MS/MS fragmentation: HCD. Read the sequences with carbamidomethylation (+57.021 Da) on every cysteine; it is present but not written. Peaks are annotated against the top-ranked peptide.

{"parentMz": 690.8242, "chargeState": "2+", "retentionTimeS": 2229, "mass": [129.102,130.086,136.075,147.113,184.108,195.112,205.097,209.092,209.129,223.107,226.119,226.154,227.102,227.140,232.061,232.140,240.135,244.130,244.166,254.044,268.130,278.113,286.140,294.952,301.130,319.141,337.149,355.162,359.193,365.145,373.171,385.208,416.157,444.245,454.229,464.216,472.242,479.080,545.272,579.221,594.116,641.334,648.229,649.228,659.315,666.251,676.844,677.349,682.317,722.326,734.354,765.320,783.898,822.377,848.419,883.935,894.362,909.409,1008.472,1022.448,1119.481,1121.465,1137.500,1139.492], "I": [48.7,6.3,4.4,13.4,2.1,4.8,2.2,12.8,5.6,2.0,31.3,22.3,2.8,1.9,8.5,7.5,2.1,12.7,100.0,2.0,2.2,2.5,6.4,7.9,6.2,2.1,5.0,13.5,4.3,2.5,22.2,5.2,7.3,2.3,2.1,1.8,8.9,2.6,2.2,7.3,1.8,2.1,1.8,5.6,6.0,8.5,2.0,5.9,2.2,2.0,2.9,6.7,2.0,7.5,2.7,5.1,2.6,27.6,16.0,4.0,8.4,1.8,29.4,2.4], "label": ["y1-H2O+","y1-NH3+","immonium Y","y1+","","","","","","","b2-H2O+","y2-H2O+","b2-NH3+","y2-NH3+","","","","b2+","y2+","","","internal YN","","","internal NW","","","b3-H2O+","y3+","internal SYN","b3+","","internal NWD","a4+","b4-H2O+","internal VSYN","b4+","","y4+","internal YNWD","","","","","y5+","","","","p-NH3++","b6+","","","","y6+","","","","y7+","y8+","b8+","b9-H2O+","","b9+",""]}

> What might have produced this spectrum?
DKEVSYNWDPK - secure, 99%

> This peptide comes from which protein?
Insulin receptor substrate 4 (IRS4, O14654), residues 842 to 852.

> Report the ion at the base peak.
The peak at m/z 244.166 is the ion y2+, which here means the last 2 residues (PK), charge 1+.

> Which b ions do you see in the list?
b2, b3, b4, b6, b8 and b9.